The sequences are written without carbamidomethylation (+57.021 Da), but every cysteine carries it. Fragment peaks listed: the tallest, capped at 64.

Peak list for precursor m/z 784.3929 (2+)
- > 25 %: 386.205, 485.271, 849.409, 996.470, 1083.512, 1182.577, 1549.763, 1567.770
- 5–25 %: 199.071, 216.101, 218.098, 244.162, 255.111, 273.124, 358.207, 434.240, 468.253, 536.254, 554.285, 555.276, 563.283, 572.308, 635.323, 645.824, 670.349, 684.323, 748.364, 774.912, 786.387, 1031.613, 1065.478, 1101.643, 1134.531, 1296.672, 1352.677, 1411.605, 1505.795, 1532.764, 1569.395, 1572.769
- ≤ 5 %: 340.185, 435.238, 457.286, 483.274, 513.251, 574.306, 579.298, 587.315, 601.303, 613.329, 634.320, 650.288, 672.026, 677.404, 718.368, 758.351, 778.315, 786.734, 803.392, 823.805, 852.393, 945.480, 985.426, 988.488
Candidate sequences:
- NTGIVSFTNAEWTK (firm)
Elemental formula: C70H106N18O23; Error: +2.2 ppm; Bonds covered: 10 of 13; Neutral mass: 1566.771 Da
Matched peaks: 1182.577: y10, 1083.512: y9, 1567.770: precursor, 386.205: b4, 485.271: b5, 849.409: y7, 996.470: y8, 273.124: b3, 216.101: b2, 748.364: y6, 358.207: a4, 434.240: y3, 554.285: b6-H2O, 572.308: b6, 1352.677: y12, 563.283: y4, 199.071: b2-NH3, 468.253: b5-NH3, 555.276: b6-NH3, 1134.531: b11, 255.111: b3-H2O, 634.320: y5, 718.368: y13-H2O 2+, 803.392: b8-NH3, 988.488: b10-NH3

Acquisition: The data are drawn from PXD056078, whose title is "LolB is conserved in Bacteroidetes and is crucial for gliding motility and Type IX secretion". Sampled organism(s): Flavobacterium johnsoniae. Protease: trypsin. Instrument | timsTOF Pro.